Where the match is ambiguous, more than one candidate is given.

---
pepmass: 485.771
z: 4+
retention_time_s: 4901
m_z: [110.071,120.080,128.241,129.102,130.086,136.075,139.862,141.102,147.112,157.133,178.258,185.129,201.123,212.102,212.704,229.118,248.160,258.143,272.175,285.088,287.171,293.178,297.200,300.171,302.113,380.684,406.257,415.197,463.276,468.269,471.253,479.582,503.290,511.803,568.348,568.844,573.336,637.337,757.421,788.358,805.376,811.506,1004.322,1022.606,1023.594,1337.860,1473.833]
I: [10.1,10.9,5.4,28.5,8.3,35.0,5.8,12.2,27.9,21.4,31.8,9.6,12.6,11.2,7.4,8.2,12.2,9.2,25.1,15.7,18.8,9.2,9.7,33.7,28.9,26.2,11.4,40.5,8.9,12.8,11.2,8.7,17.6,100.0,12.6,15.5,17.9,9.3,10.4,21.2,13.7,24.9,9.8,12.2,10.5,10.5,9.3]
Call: NKEVNGYIPNHLISLTK
Confidence: 90%
Next best: none close
Molecular formula: C87H142N24O26; Calculated mass: 1939.0527 Da; Matched intensity: 51%; Bond coverage: 7 of 16; Precursor neutral mass: 1939.055 Da
Assigned peaks: 511.80 y9(2+), 136.08 Y immonium, 129.10 y1-H2O, 147.11 y1, 272.18 y5-H2O(2+), 811.51 y7, 788.36 b7-NH3, 503.29 y9-NH3(2+), 805.38 b7, 568.35 y10(2+), 201.12 int IS, 1022.61 y9, 248.16 y2, 406.26 y7(2+), 471.25 b4, 212.10 int PN, 110.07 H immonium, 258.14 int KE, 463.28 y8(2+), 130.09 y1-NH3, 229.12 int EV

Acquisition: The sample: organism: Saccharomyces cerevisiae. Digestion: trypsin. Fragment ions were generated by HCD.